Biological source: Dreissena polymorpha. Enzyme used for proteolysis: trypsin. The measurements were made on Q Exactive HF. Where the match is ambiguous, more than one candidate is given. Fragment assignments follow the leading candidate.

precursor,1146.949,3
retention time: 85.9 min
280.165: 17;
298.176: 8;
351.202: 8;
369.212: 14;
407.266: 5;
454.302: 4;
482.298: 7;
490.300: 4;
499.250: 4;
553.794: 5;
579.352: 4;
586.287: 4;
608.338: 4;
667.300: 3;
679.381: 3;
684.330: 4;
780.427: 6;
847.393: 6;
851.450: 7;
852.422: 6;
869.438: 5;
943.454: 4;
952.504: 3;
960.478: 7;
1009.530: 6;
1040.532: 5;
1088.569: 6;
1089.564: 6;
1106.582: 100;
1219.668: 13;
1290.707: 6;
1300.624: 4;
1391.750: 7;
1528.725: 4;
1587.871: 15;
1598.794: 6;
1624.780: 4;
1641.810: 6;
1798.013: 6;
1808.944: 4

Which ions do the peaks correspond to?
y5 = 608.338, y6 +A = 679.381, y7 +T = 780.427, y8 +A = 851.450, y9 +T = 952.504, y10 +G = 1009.530, y11 +P = 1106.582, y11²⁺ = 553.794, y12 +L = 1219.668, y13 +A = 1290.707, y14 +T = 1391.750, y16 +PV = 1587.871, y18 +PL = 1798.013, b5 = 499.250, b6 +S = 586.287, b9 +PSV = 869.438, b10 +K[Carbamyl] = 1040.532, b12 +ME = 1300.624, b14 +VE = 1528.725, b15 +L = 1641.810, y11-H2O = 1088.569, y11-NH3 = 1089.564, b9-NH3 = 852.422, b15-NH3 = 1624.780, internal-PVT-H2O = 280.165, internal-PVT = 298.176, internal-PVTA = 369.212, internal-PLPV = 407.266, internal-PVTAL = 482.298, internal-PLPVTA = 579.352

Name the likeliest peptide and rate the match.
1) LNVGDSPSVK[Carbamyl]MEVELPLPVTALPGTATANAYIK	good, 90%

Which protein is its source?
Alpha-2-macroglobulin domain-containing protein (DPMN_187017, A0A9D4DPQ8), residues 567 to 599.

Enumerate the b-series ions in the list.
b5, b6, b9, b10, b12, b14 and b15.

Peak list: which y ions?
y5, y6, y7, y8, y9, y10, y11, y12, y13, y14, y16 and y18.